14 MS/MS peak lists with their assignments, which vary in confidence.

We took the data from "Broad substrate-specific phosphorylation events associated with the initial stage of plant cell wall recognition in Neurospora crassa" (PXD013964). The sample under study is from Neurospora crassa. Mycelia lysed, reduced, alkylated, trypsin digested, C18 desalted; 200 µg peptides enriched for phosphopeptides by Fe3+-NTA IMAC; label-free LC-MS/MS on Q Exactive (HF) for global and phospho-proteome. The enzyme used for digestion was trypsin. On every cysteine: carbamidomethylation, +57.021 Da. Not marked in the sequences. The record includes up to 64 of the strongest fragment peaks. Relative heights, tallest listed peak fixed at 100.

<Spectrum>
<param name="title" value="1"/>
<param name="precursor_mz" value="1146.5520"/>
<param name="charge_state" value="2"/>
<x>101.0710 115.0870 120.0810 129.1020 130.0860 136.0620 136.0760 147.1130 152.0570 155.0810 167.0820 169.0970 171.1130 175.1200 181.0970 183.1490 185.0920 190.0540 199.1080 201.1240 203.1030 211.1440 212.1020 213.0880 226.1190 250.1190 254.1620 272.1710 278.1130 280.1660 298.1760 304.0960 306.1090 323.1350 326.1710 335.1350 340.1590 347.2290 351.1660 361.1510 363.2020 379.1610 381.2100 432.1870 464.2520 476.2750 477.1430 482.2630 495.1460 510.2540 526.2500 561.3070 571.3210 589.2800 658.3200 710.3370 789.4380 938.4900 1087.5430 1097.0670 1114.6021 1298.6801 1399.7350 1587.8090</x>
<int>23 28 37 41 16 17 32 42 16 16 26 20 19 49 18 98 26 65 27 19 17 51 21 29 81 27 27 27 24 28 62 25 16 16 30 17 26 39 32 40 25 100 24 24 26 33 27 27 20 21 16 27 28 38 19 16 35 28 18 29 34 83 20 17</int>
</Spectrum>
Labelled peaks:
mz,ion
147.1130,y1
347.2290,y3
476.2750,y4
789.4380,y7
1114.6021,y10
1298.6801,y12
1399.7350,y13
1587.8090,y15
495.1460,b4
129.1020,y1-H2O
130.0860,y1-NH3
477.1430,b4-H2O
Leading candidate: (+42.01)-SS(+79.97)PTPLSTTPSPLDAEIESLK
Posterior probability: 45%
Alternatives: (+42.01)-SSPT(+79.97)PLSTTPSPLDAEIESLK (confidence 20%); (+42.01)-S(+79.97)SPTPLSTTPSPLDAEIESLK (confidence 20%)
From protein: Cenp-O kinetochore centromere component (NCU09100, Q7SFQ0); Position in protein: 2-22

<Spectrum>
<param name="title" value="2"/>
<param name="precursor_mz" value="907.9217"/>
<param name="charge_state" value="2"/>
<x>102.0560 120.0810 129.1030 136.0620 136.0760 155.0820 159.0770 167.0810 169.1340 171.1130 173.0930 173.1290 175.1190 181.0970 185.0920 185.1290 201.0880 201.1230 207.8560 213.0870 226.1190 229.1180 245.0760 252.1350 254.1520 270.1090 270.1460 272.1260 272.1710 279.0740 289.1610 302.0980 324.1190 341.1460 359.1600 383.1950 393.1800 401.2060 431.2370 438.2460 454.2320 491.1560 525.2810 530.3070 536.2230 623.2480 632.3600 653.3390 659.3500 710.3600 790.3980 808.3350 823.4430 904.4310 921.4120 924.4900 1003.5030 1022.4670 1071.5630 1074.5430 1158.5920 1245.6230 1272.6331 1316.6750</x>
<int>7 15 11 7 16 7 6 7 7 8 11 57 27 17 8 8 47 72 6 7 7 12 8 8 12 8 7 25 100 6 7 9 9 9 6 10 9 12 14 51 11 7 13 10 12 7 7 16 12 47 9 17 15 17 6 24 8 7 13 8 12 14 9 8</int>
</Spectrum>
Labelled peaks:
mz,ion
175.1190,y1
272.1710,y2
536.2230,y4
623.2480,y5
808.3350,y8
921.4120,y9
1022.4670,y10
201.1230,b2
401.2060,b4
438.2460,y4-H3PO4
525.2810,y5-H3PO4
653.3390,y7-H3PO4
710.3600,y8-H3PO4
823.4430,y9-H3PO4
924.4900,y10-H3PO4
1071.5630,y11-H3PO4
1158.5920,y12-H3PO4
1245.6230,y13-H3PO4
1316.6750,y14-H3PO4
254.1520,b3-H2O
383.1950,b4-H2O
454.2320,b5-H2O
173.1290,a2
159.0770,internal-AS
167.0810,internal-SP-H2O
171.1130,internal-LG
173.0930,internal-AE-CO
185.0920,internal-SP
185.1290,internal-IA
201.0880,internal-AE
272.1260,internal-AEA
393.1800,internal-ASSF
102.0560,Imm-E
120.0810,Imm-F
Leading candidate: SIAEASSFTLGGASPS(+79.97)PR
Posterior probability: 99%
Calculated monoisotopic mass: 1813.8248 Da; From protein: General amino-acid permease GAP1 (NCU05830, Q7S5L3); Position in protein: 32-49; Order not fixed by the main ion series: S1-I2, A3-E4, A5-F8, G11-A13, P15-S16

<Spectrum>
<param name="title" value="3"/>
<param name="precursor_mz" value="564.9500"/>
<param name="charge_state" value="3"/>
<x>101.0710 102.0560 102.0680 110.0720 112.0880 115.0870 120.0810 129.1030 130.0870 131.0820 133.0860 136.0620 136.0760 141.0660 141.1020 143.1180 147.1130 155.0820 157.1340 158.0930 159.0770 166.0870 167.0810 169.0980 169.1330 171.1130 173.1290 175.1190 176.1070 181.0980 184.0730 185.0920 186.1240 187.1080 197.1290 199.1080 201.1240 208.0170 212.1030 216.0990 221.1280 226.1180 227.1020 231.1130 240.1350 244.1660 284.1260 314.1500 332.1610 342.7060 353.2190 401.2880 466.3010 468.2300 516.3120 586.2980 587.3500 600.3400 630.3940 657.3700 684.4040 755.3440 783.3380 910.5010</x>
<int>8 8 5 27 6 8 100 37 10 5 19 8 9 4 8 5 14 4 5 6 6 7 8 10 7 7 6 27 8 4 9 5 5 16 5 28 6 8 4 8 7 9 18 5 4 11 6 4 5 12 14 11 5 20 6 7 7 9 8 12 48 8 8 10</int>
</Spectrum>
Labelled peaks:
mz,ion
175.1190,y1
401.2880,y3
516.3120,y4
587.3500,y5
684.4040,y6
342.7060,y6++
910.5010,y8
783.3380,b7
158.0930,y1-NH3
586.2980,b6-H3PO4
755.3440,a7
102.0560,Imm-E
112.0880,Imm-R-NH3
Leading candidate: S(+79.97)RTTTGVPEPADLLR
Posterior probability: 30%
Alternatives: SRTTT(+79.97)GVPEPADLLR (confidence 25%); SRTT(+79.97)TGVPEPADLLR (confidence 25%); SRT(+79.97)TTGVPEPADLLR (confidence 15%)
From protein: RING-type E3 ubiquitin transferase (NCU01964, Q7RW02); Position in protein: 676-690

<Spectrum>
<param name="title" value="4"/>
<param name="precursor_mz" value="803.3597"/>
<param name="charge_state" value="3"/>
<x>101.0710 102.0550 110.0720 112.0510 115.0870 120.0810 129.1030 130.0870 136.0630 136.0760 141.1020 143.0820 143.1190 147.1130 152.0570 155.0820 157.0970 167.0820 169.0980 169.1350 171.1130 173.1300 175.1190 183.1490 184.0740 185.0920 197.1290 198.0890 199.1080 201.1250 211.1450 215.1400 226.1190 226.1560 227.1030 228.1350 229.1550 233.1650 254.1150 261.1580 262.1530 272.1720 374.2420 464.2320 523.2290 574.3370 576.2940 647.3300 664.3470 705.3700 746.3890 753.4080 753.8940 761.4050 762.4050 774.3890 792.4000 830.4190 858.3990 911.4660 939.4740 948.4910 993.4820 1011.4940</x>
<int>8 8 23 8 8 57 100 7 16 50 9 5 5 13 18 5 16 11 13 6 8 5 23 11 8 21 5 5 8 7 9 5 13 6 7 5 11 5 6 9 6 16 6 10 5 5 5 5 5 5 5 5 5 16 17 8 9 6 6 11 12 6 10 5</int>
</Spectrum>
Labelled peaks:
mz,ion
175.1190,y1
262.1530,y2
464.2320,y4
664.3470,y6
761.4050,y7
705.3700,b7
792.4000,b8
939.4740,b9
647.3300,y6-NH3
830.4190,y8-H3PO4
993.4820,y9-H3PO4
774.3890,b8-H2O
120.0810,Imm-F
136.0760,Imm-Y
Leading candidate: RTSVFGGSFYGSAYS(+79.97)PSIAMSR
Posterior probability: 60%
Alternatives: RTSVFGGSFYGS(+79.97)AYSPSIAMSR (confidence 15%); RTSVFGGSFY(+79.97)GSAYSPSIAMSR (confidence 10%)
From protein: Btz domain-containing protein (NCU04270, Q7RVU7); Position in protein: 396-417

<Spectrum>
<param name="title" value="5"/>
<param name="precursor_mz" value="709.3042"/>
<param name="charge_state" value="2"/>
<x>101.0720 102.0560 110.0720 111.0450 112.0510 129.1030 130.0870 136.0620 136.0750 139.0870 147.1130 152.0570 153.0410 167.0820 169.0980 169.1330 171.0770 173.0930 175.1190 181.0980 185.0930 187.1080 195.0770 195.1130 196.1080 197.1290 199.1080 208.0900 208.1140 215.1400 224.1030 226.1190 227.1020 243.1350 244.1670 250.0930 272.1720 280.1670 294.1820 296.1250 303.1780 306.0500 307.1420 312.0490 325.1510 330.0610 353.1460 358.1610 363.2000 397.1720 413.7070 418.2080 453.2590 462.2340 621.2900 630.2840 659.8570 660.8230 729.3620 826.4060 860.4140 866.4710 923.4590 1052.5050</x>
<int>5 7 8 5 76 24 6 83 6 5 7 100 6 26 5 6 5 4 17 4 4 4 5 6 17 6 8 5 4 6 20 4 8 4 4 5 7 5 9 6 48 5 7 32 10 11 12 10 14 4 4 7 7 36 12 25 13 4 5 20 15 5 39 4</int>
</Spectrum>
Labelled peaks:
mz,ion
175.1190,y1
303.1780,y2
418.2080,y3
630.2840,y5
826.4060,y7
413.7070,y7++
923.4590,y8
462.2340,y8++
1052.5050,y9
171.0770,b2-H3PO4
397.1720,b4-H3PO4
294.1820,internal-PPV
621.2900,internal-PPVPDD
101.0720,Imm-Q
102.0560,Imm-E
Leading candidate: TS(+79.97)PEPPVPDDQR
Posterior probability: 85%
Alternatives: T(+79.97)SPEPPVPDDQR (confidence 10%)
Calculated monoisotopic mass: 1416.5922 Da; From protein: G/U mismatch-specific DNA glycosylase (NCU02098, Q7SDB2); Position in protein: 2-13; Order not fixed by the main ion series: T1-P3, P6-V7, P8-D9

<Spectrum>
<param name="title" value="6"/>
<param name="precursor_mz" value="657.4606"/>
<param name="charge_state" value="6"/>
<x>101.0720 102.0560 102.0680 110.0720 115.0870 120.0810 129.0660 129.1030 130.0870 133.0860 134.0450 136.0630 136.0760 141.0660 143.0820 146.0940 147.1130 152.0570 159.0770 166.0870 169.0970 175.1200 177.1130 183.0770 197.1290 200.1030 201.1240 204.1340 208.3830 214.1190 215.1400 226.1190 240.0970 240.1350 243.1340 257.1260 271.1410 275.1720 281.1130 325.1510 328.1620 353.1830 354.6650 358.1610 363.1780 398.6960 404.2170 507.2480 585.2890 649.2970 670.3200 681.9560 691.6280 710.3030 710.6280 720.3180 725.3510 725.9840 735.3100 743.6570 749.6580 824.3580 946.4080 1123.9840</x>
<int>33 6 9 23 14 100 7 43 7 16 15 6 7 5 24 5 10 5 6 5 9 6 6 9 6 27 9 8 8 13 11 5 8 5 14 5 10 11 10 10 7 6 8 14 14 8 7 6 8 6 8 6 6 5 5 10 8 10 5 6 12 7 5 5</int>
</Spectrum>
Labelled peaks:
mz,ion
147.1130,y1
204.1340,y2
275.1720,y3
404.2170,y4
670.3200,y6
720.3180,y13++
946.4080,y17++
243.1340,b2
358.1610,b3
585.2890,b5
129.1030,y1-H2O
130.0870,y1-NH3
1123.9840,y21-H3PO4++
725.3510,b7-H2O
215.1400,a2
214.1190,internal-AAA
271.1410,internal-AQA
328.1620,internal-AQQ
101.0720,Imm-Q
102.0560,Imm-E
110.0720,Imm-H
Leading candidate: IEDLNASAQAAAAQQLAS(+79.97)QSAEHDHAGHTHEHEEAGK
Posterior probability: 45%
Alternatives: IEDLNASAQAAAAQQLASQS(+79.97)AEHDHAGHTHEHEEAGK (confidence 30%); IEDLNAS(+79.97)AQAAAAQQLASQSAEHDHAGHTHEHEEAGK (confidence 10%)
From protein: Nascent polypeptide-associated complex subunit alpha (npc-1, Q7SI17); Position in protein: 107-143

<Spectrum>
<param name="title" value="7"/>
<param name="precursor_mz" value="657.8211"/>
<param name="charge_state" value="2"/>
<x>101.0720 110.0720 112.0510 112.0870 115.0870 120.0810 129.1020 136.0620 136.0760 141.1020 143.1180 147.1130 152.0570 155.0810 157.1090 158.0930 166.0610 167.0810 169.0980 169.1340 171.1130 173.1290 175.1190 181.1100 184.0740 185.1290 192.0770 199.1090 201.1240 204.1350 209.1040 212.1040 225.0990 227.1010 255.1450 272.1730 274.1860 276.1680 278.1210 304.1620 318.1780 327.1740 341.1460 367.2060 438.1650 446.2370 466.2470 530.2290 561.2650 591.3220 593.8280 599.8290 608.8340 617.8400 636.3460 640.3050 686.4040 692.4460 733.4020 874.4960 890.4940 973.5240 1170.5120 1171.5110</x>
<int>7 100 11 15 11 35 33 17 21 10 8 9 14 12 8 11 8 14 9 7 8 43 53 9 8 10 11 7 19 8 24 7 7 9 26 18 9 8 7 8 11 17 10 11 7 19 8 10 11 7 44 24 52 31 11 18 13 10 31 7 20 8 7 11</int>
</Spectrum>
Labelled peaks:
mz,ion
175.1190,y1
272.1730,y2
686.4040,y6
890.4940,y8
157.1090,y1-H2O
158.0930,y1-NH3
255.1450,y2-NH3
973.5240,y9-H3PO4
327.1740,b3-H3PO4
608.8340,p-H3PO4++
112.0870,Imm-R-NH3
120.0810,Imm-F
Leading candidate: RST(+79.97)GFPGFIPR
Posterior probability: 80%
Alternatives: RS(+79.97)TGFPGFIPR (confidence 20%)
From protein: Proteasome activator subunit 3/P28 gamma (NCU07447, Q7SF08); Position in protein: 498-508

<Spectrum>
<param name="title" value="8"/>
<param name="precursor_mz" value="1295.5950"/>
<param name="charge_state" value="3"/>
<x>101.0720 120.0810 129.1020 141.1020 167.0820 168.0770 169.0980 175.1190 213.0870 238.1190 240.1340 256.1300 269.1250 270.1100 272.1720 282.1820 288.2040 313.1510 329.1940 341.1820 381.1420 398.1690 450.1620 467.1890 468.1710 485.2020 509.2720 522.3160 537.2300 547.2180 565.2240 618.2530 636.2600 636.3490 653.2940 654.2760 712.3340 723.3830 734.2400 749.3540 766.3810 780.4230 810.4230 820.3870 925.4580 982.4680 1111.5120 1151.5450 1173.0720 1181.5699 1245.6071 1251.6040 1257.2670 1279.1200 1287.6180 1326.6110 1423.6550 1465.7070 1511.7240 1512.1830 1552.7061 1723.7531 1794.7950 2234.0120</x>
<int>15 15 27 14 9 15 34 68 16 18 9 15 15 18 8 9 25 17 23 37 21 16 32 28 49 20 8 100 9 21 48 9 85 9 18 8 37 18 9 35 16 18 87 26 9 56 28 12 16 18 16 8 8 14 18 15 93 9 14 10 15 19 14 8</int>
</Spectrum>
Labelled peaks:
mz,ion
175.1190,y1
288.2040,y2
522.3160,y4
636.3490,y5
723.3830,y6
810.4230,y7
925.4580,y8
982.4680,y9
1111.5120,y10
1326.6110,y12
1423.6550,y13
712.3340,y13++
1552.7061,y14
1723.7531,y16
1794.7950,y17
2234.0120,y22
1181.5699,y23++
1287.6180,y25++
1173.0720,y23-NH3++
1279.1200,y25-NH3++
168.0770,b2-H2O
269.1250,b3-H2O
270.1100,b3-NH3
398.1690,b4-H2O
485.2020,b5-H3PO4
653.2940,b7-H3PO4
734.2400,b7-NH3
766.3810,b8-H3PO4
101.0720,a1
141.1020,internal-PA-CO
169.0980,internal-PA
213.0870,internal-PD
238.1190,internal-PAS-H2O
256.1300,internal-PAS
282.1820,internal-PAL
313.1510,internal-PSQ
341.1820,internal-PDK
509.2720,internal-PDKPA
Leading candidate: QGTES(+79.97)PALATSSTPDKPASLAAGNEPSQEGDSSNPHIR
Posterior probability: 45%
Alternatives: QGTESPALATSST(+79.97)PDKPASLAAGNEPSQEGDSSNPHIR (confidence 20%); QGTESPALATS(+79.97)STPDKPASLAAGNEPSQEGDSSNPHIR (confidence 10%); QGTESPALAT(+79.97)SSTPDKPASLAAGNEPSQEGDSSNPHIR (confidence 10%)
From protein: YAG7-like dimerisation domain-containing protein (NCU03399, Q7RY12); Position in protein: 26-63

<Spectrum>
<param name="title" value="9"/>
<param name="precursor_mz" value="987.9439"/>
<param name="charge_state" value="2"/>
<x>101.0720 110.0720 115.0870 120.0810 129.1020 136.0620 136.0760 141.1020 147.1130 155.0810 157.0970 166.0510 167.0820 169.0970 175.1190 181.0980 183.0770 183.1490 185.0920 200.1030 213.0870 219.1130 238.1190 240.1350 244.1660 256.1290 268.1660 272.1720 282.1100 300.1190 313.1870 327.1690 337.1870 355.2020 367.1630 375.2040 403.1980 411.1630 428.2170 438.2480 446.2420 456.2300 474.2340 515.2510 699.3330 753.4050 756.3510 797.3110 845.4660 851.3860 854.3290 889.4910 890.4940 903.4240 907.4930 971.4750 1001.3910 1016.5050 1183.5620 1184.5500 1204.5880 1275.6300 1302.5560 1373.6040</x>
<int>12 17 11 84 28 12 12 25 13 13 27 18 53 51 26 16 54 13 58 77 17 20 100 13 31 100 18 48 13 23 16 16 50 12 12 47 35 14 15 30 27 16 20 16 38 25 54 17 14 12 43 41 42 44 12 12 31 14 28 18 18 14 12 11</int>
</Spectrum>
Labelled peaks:
mz,ion
147.1130,y1
244.1660,y2
411.1630,y3
797.3110,y7
854.3290,y8
1001.3910,y9
1302.5560,y12
1373.6040,y13
200.1030,b2
1275.6300,b13
129.1020,y1-H2O
313.1870,y3-H3PO4
428.2170,y4-H3PO4
515.2510,y5-H3PO4
699.3330,y7-H3PO4
756.3510,y8-H3PO4
903.4240,y9-H3PO4
1016.5050,y10-H3PO4
1204.5880,y12-H3PO4
183.0770,b2-NH3
367.1630,b4-NH3
238.1190,internal-PSA-H2O
256.1290,internal-PSA
403.1980,internal-PSAF
474.2340,internal-PSAFA
101.0720,Imm-Q
120.0810,Imm-F
Leading candidate: AQPSAFASTLFGPSSDS(+79.97)PK
Posterior probability: 99%
Calculated monoisotopic mass: 1973.8772 Da; From protein: Elongation factor 1 alpha-like protein (NCU03981, V5ILK5); Position in protein: 262-280; Order not fixed by the main ion series: A1-Q2, P3-F6, S8-L10, S14-D16

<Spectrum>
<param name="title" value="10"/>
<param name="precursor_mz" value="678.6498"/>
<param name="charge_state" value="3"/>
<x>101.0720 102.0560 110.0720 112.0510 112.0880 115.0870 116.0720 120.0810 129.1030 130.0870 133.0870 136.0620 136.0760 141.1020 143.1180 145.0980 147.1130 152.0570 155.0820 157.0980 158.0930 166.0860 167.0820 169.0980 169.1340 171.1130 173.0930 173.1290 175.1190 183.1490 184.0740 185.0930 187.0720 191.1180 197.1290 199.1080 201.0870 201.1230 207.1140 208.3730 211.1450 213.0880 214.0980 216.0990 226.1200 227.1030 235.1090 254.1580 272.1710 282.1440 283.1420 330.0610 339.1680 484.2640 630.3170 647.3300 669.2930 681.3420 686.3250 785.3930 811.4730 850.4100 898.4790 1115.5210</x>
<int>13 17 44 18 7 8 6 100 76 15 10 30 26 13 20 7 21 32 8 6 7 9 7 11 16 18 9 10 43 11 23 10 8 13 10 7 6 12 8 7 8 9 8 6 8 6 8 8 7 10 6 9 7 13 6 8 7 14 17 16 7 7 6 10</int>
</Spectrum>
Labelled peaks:
mz,ion
175.1190,y1
207.1140,y3++
484.2640,y4
686.3250,y6
785.3930,y7
898.4790,y8
1115.5210,y10
171.1130,b2
158.0930,y1-NH3
669.2930,y6-NH3
282.1440,b3-H2O
143.1180,a2
102.0560,Imm-E
110.0720,Imm-H
112.0880,Imm-R-NH3
120.0810,Imm-F
Leading candidate: VAEDAATNFGCIVSDAHTR
Posterior probability: 90%
Calculated monoisotopic mass: 2032.9273 Da; From protein: Mannose-1-phosphate guanyltransferase (NCU05937, Q7S2E1); Position in protein: 162-180; Order not fixed by the main ion series: V1-A2, E3-F9, G10-C11, S14-D15, H17-T18

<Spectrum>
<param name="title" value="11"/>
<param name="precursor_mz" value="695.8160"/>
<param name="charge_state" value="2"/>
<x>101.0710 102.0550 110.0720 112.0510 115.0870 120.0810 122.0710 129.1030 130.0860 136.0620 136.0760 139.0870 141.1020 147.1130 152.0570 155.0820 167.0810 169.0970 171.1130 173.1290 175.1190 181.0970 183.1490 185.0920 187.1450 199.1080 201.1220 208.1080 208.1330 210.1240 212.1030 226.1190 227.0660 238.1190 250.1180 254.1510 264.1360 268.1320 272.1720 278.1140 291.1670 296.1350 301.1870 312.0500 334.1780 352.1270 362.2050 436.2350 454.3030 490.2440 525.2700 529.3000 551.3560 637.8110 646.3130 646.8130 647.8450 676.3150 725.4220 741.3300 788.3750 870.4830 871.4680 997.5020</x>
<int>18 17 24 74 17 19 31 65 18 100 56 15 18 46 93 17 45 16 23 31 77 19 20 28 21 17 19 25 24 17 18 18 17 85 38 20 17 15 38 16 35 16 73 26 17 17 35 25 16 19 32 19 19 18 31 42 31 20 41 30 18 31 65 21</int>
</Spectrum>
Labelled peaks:
mz,ion
147.1130,y1
301.1870,y3
529.3000,y5
725.4220,y7
129.1030,y1-H2O
130.0860,y1-NH3
102.0550,a1
Leading candidate: (+42.01)-SS(+79.97)PTGNPVLDGPK
Posterior probability: 45%
Alternatives: (+42.01)-SSPT(+79.97)GNPVLDGPK (confidence 25%); (+42.01)-S(+79.97)SPTGNPVLDGPK (confidence 20%)
From protein: Cystathionine beta-lyase (NCU00522, Q7SCL5); Position in protein: 2-14

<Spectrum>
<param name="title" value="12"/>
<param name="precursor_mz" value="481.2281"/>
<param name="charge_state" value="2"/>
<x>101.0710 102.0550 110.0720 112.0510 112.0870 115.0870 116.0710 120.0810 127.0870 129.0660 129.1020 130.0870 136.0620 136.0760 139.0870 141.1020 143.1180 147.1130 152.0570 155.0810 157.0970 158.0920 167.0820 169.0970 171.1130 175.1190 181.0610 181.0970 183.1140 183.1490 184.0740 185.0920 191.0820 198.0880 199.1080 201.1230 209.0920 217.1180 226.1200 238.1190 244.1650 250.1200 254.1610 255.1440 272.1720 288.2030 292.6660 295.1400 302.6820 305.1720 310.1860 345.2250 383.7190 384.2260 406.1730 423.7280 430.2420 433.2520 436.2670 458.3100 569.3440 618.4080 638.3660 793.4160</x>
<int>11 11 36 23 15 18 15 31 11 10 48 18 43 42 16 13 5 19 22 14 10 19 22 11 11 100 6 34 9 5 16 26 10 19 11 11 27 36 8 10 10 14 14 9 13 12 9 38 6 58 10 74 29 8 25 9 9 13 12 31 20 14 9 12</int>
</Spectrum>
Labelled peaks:
mz,ion
175.1190,y1
288.2030,y2
345.2250,y3
458.3100,y4
209.0920,b2
158.0920,y1-NH3
569.3440,y5-NH3
191.0820,b2-H2O
406.1730,b4-H3PO4
181.0970,a2
101.0710,Imm-Q
112.0870,Imm-R-NH3
Leading candidate: (-17.03)-QPS(+79.97)QLGLR
Posterior probability: 99%
Calculated monoisotopic mass: 960.4430 Da; From protein: Regulatory protein ral2 (NCU06030, V5ILG5); Position in protein: 68-75; Order not fixed by the main ion series: Q1-P2, S3-Q4

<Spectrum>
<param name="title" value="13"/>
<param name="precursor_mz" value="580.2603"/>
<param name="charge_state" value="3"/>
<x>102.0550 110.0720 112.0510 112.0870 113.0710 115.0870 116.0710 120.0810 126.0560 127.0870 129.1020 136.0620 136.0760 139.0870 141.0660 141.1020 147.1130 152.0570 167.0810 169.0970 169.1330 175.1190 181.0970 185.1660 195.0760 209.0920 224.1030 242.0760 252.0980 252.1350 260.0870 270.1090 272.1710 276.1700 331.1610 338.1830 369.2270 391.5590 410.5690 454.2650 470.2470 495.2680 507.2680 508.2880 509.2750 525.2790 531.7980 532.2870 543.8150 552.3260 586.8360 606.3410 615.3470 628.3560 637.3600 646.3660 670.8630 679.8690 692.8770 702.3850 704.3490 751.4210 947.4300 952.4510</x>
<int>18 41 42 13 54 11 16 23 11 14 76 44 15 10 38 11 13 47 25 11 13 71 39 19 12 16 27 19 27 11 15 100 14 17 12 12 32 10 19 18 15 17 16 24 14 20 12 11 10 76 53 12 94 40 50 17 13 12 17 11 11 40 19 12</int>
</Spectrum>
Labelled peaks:
mz,ion
175.1190,y1
276.1700,y2
470.2470,y4
751.4210,y7
454.2650,y8++
552.3260,y10++
543.8150,y10-NH3++
586.8360,y11-H3PO4++
637.3600,y12-H3PO4++
141.0660,b2-H3PO4
270.1090,b3-H3PO4
102.0550,Imm-E
110.0720,Imm-H
112.0870,Imm-R-NH3
Leading candidate: S(+79.97)AETS(+79.97)PVRPALGHTR
Posterior probability: 99%
Calculated monoisotopic mass: 1737.7601 Da; From protein: DUF4045 domain-containing protein (NCU00219, Q7RXK8); Position in protein: 1051-1065; Order not fixed by the main ion series: S1-S5, P6-V7, P9-L11, G12-H13

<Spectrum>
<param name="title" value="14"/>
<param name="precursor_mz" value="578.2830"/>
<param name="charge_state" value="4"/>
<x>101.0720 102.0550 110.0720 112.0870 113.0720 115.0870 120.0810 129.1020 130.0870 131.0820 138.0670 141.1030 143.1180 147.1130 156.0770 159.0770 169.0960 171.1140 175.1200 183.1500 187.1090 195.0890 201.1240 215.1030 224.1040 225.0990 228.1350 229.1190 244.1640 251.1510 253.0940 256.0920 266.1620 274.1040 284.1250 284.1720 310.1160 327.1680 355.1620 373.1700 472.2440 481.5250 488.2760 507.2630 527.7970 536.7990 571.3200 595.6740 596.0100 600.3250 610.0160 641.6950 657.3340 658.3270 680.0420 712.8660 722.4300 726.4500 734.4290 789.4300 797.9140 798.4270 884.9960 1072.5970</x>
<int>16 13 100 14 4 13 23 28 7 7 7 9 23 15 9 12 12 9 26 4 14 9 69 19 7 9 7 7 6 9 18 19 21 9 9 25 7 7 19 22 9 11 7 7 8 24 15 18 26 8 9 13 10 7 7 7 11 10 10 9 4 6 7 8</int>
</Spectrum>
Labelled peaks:
mz,ion
147.1130,y1
284.1720,y2
488.2760,y8++
1072.5970,y9
536.7990,y9++
215.1030,b2
373.1700,b4
472.2440,b5
129.1020,y1-H2O
130.0870,y1-NH3
266.1620,y2-H2O
527.7970,y9-H2O++
571.3200,y10-H3PO4++
284.1250,b3-H2O
355.1620,b4-H2O
187.1090,a2
256.0920,internal-DSA-H2O
274.1040,internal-DSA
101.0720,Imm-Q
102.0550,Imm-E
110.0720,Imm-H
Leading candidate: VDSAVQGLEATS(+79.97)PPKESHIHK
Posterior probability: 85%
Calculated monoisotopic mass: 2309.1053 Da; From protein: DUF6699 domain-containing protein (NCU05498, Q7S6U1); Position in protein: 9-29; Order not fixed by the main ion series: V1-D2, S3-A4, Q6-S12, P14-I19